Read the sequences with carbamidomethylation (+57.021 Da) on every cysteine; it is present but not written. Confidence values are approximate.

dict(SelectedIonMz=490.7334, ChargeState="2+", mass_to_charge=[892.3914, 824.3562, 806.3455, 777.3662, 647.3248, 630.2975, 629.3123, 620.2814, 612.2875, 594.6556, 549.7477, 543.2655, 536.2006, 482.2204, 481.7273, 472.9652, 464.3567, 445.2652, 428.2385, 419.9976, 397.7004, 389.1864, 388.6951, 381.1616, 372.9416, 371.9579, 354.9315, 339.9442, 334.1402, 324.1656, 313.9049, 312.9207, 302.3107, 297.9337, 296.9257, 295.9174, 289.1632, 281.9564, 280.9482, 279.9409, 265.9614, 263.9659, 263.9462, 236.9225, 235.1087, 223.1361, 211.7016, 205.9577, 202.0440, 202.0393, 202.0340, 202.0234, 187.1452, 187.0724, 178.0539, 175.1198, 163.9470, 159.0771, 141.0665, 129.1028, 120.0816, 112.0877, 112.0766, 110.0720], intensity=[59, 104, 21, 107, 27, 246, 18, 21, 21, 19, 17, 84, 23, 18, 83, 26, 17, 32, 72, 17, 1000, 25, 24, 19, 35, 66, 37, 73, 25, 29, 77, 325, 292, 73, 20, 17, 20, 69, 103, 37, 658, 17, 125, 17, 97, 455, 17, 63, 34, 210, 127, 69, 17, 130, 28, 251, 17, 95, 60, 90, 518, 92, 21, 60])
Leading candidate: ADFSDNRR (strong)
Elemental formula: C39H61N15O15
Monoisotopic mass: 979.4472 Da
Share of listed intensity explained: 46%
Protein: Beta-glucuronidase (GUSB, A3KMY8)
Residues: 50-57
Measured neutral mass: 979.452 Da
Fragment matches: 175.1198 (y1), 445.2652 (y3), 647.3248 (y5), 324.1656 (y5++), 397.7004 (y6++), 187.0724 (b2), 334.1402 (b3), 536.2006 (b5), 806.3455 (b7), 428.2385 (y3-NH3), 543.2655 (y4-NH3), 629.3123 (y5-H2O), 630.2975 (y5-NH3), 777.3662 (y6-NH3), 388.6951 (y6-H2O++), 389.1864 (y6-NH3++), 892.3914 (y7-NH3), 159.0771 (a2), 481.7273 (precursor-H2O++), 482.2204 (precursor-NH3++), 235.1087 (int. FS), 112.0877 (Imm-R-NH3), 120.0816 (Imm-F)

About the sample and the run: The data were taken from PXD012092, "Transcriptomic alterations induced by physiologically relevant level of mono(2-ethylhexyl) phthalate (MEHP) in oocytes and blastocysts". The sample was prepared from Bos taurus. Recorded for this sample: material: in vitro matured oocytes (pool of 200). The enzyme used for digestion was trypsin. Instrument | Q Exactive.